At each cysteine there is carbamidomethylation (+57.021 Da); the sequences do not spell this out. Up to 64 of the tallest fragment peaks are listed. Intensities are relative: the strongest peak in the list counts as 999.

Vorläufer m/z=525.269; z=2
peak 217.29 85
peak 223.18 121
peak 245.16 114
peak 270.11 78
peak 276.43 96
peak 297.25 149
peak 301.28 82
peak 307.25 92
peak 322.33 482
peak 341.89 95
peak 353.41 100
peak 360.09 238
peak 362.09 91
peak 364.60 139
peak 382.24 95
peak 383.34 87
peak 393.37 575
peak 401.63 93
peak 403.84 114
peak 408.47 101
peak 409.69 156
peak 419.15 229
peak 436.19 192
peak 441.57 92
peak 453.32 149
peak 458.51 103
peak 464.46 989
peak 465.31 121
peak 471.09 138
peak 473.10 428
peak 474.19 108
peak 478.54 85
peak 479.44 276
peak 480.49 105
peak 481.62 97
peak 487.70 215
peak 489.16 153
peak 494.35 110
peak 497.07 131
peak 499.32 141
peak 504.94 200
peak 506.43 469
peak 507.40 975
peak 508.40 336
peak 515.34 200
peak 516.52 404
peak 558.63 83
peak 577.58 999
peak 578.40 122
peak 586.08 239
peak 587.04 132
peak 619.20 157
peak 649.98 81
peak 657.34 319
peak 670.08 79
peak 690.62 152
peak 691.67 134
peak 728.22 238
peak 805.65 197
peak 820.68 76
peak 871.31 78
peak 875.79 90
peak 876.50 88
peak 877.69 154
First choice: (+42.01)-N(+0.98)SN(+0.98)LVGVFR
Certainty: confident
Other contenders: none close
Elemental formula: C46H72N12O16
Theoretical neutral mass: 1048.5189 Da
Bond coverage: 5 of 8
Fragment annotation: 322.33 is y2 +FR, 478.54 is y4 +GV, 577.58 is y5 +V, 690.62 is y6 +L, 805.65 is y7 +N(+0.98), 245.16 is b2 +(+42.01)-N(+0.98)S, 360.09 is b3 +N(+0.98), 473.10 is b4 +L, 217.29 is a2, 516.52 is precursor-H2O++, 474.19 is b4 13C, 578.40 is y5 13C

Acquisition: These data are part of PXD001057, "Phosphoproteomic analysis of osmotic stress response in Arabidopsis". The sample was prepared from Arabidopsis thaliana. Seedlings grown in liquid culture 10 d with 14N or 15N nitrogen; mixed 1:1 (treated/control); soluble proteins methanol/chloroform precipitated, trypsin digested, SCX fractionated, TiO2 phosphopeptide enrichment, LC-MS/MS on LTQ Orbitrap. Sample conditions: strain: Columbia-0; genotype: wild type; time: 10 d growth, 5 min treatment; medium: modified Murashige and Skoog liquid medium with 1% sucrose; extract: soluble fraction, phosphopeptides enriched by TiO2; fraction: SCX fraction 8. Instrument = LTQ Orbitrap. Expect fragment mass errors of up to 0.5 m/z.